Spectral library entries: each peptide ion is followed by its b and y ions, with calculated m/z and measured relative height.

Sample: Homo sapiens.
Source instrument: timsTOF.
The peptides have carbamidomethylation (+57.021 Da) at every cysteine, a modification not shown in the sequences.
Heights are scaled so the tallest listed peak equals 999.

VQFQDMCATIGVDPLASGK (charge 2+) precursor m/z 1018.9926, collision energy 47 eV
362.203 999 y4
375.203 601 b3
503.261 537 b4
572.340 962 y6
618.288 721 b5
687.367 916 y7
749.329 333 b6
786.436 416 y8
843.457 943 y9
909.359 324 b7
956.541 250 y10
1057.589 583 y11
1081.444 426 b9
1128.626 426 y12
1251.550 250 b11
1288.657 92 y13
1419.697 305 y14

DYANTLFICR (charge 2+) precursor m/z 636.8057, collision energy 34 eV
279.098 263 b2
335.150 351 y2
350.135 95 b3
448.234 275 y3
565.225 484 b5
595.302 667 y4
708.386 179 y5
809.434 999 y6
923.477 416 y7
994.514 233 y8

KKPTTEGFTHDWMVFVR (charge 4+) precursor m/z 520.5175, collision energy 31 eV
257.197 660 b2
260.666 472 y4++
274.187 369 y2
421.256 963 y3
520.324 999 y4
545.269 418 y8++
556.345 406 b5
595.792 466 y9++
621.809 54 b11++
651.365 926 y5
697.837 497 y11++
762.359 484 y12++
837.444 497 y6
889.478 67 b8
952.471 502 y7
990.525 672 b9
1089.530 339 y8
1394.667 569 y11

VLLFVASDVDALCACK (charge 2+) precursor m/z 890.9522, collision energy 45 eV
213.160 440 b2
326.244 420 b3
378.181 260 y3
473.312 999 b4
538.211 293 y4
572.381 366 b5
643.418 313 b6
651.295 593 y5
722.332 513 y6
837.359 586 y7
845.477 373 b8
936.428 420 y8
1051.455 300 y9
1138.487 619 y10
1209.524 333 y11
1308.592 406 y12